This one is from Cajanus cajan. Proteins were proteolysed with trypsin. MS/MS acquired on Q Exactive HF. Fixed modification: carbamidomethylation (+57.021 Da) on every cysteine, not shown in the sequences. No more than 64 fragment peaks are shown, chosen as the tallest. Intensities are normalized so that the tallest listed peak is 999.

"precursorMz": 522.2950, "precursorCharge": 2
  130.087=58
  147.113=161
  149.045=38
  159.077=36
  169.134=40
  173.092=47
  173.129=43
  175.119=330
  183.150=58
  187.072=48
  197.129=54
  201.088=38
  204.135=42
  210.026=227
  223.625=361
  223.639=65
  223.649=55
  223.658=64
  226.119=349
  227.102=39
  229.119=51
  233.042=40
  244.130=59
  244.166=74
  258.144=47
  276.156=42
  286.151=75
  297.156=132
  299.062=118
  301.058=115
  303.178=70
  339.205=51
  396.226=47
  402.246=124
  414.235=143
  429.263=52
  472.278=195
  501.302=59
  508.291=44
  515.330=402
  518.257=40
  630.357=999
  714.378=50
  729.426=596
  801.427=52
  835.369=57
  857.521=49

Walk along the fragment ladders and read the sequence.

Neutral precursor mass: 1042.575 Da, from m/z 522.2950 at charge 2+.

The y series is read from the C-terminus and starts from water plus a proton (19.018):
y1 175.119: +156.101 = R
y2 303.178: +128.059 = Q
y3 402.246: +99.068 = V
y4 515.330: +113.084 = L/I
y5 630.357: +115.027 = D
y6 729.426: +99.069 = V
y7 857.521: +128.095 = K
From the last y ion to the whole peptide (MH+): 186.06 = possibly W, or A + D, or E + G (order not shown)

b ladder as read from the N-terminus, with a proton (1.007) as the base:
b? 187.072: +186.065 = possibly W, or A + D, or E + G (order not shown)
b? 414.235: +227.163 = possibly K + V (order not shown)

So far the sequence reads (186.065 Da)KVDLVQR, with masses in place of the unread parts. Each L may be isoleucine.

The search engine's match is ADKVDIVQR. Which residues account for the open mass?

AD weighs 186.064, for the gap of 186.065.
Whole peptide: calculated 1042.577 Da, measured 1042.575.

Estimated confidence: 99%
Annotation:
630.357: y5+
729.426: y6+
515.330: y4+
175.119: y1+
414.235: b4+
297.156: b3-H2O+
402.246: y3+
286.151: y2-NH3+
303.178: y2+
244.130: internal DK
429.263: y7++
229.119: internal DI
857.521: y7+
187.072: b2+
396.226: b4-H2O+
159.077: a2+